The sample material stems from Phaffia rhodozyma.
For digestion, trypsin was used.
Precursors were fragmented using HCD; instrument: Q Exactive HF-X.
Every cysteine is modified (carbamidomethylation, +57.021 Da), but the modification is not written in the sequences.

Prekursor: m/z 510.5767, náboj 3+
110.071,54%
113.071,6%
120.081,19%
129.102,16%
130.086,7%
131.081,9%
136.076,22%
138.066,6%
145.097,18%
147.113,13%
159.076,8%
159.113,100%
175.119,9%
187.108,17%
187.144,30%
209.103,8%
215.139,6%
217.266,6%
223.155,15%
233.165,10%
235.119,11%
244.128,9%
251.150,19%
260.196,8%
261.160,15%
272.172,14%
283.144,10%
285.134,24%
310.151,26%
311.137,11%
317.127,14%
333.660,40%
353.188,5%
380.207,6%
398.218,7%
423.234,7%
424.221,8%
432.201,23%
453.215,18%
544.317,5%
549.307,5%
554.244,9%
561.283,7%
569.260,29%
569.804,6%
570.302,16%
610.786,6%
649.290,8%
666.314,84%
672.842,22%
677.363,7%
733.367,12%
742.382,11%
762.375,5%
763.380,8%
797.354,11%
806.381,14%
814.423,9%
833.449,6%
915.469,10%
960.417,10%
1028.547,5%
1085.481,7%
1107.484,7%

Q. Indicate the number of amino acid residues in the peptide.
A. Residues: 12.

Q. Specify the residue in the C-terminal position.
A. Arginine (R)

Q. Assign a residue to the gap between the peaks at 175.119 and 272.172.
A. The gap comes to 97.053. The residue that fits is proline (P), residue mass 97.053.

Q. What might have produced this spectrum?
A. TAHLFYMPHCPR
Reliability: 0.99

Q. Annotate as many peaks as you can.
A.
110.071 → H immonium
120.081 → F immonium
136.076 → Y immonium
145.097 → a2
175.119 → y1
209.103 → AH internal
223.155 → HL-CO internal
233.165 → LF-CO internal
235.119 → PH internal
251.150 → HL internal
261.160 → LF internal
272.172 → y2
283.144 → FY-CO internal
285.134 → y4^2+
310.151 → b3
311.137 → FY internal
333.660 → y5^2+
398.218 → HLF internal
423.234 → b4
424.221 → LFY internal
432.201 → y3
453.215 → y10^3+
554.244 → y8^2+
561.283 → HLFY internal
569.260 → y4
570.302 → b5
610.786 → y9^2+
649.290 → y5-NH3
666.314 → y5
733.367 → b6
797.354 → y6
960.417 → y7
1107.484 → y8
Probable second peptide in the scan: SVGMQLTHQSAMLK/3 at m/z 510.93, with y1 147.113, b2 187.108, b3 244.128, y2 260.196, y5 549.307, y6 677.363, y7 814.423, y8 915.469